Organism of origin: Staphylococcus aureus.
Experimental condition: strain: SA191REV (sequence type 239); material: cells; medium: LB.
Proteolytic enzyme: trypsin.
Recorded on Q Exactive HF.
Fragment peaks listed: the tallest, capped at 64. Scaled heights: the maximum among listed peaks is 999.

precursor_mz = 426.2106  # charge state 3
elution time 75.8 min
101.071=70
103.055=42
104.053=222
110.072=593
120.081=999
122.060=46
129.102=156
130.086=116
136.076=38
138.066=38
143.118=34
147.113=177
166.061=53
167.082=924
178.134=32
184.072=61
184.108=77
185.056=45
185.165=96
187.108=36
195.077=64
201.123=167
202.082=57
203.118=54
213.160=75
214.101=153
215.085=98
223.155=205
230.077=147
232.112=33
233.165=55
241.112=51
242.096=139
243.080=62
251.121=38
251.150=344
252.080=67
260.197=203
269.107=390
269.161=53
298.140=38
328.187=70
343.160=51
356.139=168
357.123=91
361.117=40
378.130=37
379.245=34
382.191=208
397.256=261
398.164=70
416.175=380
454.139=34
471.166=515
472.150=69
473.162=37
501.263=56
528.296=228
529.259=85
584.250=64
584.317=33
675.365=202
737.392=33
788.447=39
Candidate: QMNDLFMHLK, 99%
PTMs: none
Chemical formula: C56H89N15O15S2
Mass error: -0.3 ppm
Explained intensity: 70%
Measured neutral mass: 1275.610 Da
Stretches of unproven order: Q1-D4
Fragment assignments:
a1 101.07
immonium M 104.05
immonium H 110.07
immonium F 120.08
y1-H2O 129.10
y1-NH3 130.09
y1 147.11
int. ND-CO 202.08
int. HL-CO 223.16
int. ND 230.08
a2 232.11
int. MH-CO 241.11
b2-H2O 242.10
b2-NH3 243.08
int. HL 251.15
y2 260.20
int. MH 269.11
int. NDL 343.16
b3-H2O 356.14
b3-NH3 357.12
int. MND 361.12
y3-H2O 379.25
int. MHL 382.19
y3 397.26
int. FMH 416.18
b4-H2O 471.17
b4-NH3 472.15
y4 528.30
int. LFMH 529.26
b5-H2O 584.25
y5 675.37
y6 788.45